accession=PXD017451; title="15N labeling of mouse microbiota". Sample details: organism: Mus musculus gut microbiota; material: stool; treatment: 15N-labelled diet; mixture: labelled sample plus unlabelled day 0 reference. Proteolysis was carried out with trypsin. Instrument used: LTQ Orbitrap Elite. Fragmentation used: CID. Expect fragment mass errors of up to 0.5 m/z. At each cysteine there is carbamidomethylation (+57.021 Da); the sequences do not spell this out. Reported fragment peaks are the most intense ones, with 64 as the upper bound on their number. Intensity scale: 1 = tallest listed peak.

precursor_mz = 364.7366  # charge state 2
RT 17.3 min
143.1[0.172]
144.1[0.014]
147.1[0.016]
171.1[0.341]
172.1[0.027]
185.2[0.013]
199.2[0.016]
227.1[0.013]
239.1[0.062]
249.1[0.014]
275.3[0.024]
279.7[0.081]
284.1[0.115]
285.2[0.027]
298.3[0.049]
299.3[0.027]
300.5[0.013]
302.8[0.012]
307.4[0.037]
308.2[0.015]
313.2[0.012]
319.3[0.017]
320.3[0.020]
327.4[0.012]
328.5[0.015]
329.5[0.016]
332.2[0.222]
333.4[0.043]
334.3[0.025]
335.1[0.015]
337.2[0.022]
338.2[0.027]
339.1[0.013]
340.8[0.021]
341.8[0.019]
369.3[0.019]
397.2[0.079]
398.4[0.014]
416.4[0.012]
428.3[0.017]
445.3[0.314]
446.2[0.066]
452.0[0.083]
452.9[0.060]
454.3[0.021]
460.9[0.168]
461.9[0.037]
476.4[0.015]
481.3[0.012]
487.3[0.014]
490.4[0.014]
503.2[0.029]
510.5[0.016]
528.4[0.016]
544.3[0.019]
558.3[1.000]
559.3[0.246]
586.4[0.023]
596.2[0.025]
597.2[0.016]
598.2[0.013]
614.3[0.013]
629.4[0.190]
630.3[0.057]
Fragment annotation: 558.3 is y6, 171.1 is b2, 445.3 is y5, 559.3 is y6 isotope, 332.2 is y4, 629.4 is y7, 143.1 is a2, 284.1 is b3, 279.7 is y6^2, 397.2 is b4, 446.2 is y5 isotope, 630.3 is y7 isotope, 275.3 is y3, 454.3 is b5, 398.4 is b4 isotope
Proposed sequence: VAILGGAK (prob. 99%)
Modifications: none; Monoisotopic mass: 727.4592 Da; Precursor mass error: -0.8 ppm; Matched intensity: 70%; Measured neutral mass: 727.459 Da; Cleavage: one end was not made by the enzyme; Residues the ladder does not order: G6-K8